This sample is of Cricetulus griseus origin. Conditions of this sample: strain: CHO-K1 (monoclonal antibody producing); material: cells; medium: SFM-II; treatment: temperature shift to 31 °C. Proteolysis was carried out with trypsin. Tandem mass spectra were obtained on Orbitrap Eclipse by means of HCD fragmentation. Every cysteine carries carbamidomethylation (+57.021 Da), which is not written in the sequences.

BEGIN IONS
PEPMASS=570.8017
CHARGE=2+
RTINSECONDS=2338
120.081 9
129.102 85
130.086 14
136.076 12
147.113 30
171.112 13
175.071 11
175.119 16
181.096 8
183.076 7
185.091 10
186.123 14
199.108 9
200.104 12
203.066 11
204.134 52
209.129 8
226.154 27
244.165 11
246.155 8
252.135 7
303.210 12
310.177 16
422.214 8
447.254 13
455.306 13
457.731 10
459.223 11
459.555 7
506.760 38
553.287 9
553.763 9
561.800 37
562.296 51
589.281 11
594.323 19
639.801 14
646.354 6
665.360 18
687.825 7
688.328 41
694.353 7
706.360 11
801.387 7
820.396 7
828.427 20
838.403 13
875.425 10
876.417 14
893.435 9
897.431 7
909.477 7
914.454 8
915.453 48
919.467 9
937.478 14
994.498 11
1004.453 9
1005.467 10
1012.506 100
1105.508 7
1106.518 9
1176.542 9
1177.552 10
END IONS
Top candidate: KPSYAFGSVGK
Estimated probability: 99%
Molecular formula: C53H81N13O15
Mass error: -7.6 ppm
Share of listed intensity explained: 63%
Backbone bonds with an ion: 9 of 10
Neutral mass: 1139.589 Da
Cleavage: one end was not made by the enzyme
Order not shown by the fragments: G7-S8
Ion assignments: y10 1012.506; y1-H2O 129.102; y2 204.134; precursor-NH3^2 562.296; y9 915.453; y10^2 506.760; precursor-H2O^2 561.800; y1 147.113; b2 226.154; y8 828.427; y6 594.323; y7 665.360; y2-H2O 186.123; y1-NH3 130.086; b9 937.478; b8 838.403; y5 447.254; Imm-Y 136.076; b10 994.498; b4-NH3 459.223; internal PS 185.091; Imm-F 120.081; b9-H2O 919.467; b2-NH3 209.129; b6 694.353; b8-H2O 820.396; a9 909.477